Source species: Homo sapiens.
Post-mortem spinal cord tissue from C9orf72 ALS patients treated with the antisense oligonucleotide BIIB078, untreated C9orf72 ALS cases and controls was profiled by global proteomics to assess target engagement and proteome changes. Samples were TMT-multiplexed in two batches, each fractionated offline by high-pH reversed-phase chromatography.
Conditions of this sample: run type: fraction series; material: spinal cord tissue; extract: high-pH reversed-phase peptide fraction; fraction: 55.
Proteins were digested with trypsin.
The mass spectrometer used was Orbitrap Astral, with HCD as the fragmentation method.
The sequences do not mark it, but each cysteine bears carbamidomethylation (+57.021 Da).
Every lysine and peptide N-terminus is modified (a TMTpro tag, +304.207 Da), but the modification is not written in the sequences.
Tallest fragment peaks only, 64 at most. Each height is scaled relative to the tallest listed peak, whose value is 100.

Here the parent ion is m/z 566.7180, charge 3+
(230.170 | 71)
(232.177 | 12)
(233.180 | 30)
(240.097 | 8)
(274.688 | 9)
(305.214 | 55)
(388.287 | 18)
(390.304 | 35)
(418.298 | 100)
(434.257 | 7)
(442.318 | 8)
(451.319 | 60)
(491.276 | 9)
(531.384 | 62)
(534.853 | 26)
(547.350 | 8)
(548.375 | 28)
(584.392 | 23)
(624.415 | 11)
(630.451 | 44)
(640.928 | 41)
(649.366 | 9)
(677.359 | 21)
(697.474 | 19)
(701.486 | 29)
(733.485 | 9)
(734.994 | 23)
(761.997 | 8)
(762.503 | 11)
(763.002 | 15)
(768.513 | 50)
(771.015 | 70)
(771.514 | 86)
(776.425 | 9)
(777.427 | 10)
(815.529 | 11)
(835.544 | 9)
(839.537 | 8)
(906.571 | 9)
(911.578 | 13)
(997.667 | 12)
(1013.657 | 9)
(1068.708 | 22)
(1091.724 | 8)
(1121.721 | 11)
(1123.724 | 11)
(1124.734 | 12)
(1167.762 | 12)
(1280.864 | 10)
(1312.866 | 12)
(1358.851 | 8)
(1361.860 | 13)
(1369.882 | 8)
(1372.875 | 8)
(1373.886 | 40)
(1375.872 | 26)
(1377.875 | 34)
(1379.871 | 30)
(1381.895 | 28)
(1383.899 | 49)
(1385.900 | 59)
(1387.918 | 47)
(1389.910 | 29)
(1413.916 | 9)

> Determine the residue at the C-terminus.
Lysine, K.

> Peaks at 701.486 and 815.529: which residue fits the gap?
The separation is 114.043, consistent with asparagine (N) at residue mass 114.043.

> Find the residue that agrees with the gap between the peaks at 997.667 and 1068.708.
With a residue mass of 71.037, alanine (A) matches the gap of 71.041.

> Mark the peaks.
y1 451.32; y2^2+ 442.32; y3 997.67; y4 1068.71; y4^2+ 534.85; y5 1167.76; y5^2+ 584.39; y6 1280.86; y6^2+ 640.93; b1 418.30; b2 531.38; b3 630.45; b4 701.49; b5 815.53; b6^2+ 624.42; a1 390.30; cleaved tag 305.21

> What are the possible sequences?
ILVANKK
Probability: 99%
Alternatives: none

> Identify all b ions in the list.
b1, b2, b3, b4, b5 and b6.

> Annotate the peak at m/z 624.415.
That's b6^2+ at m/z 624.415, in other words the first 6 residues (ILVANK), charge 2+.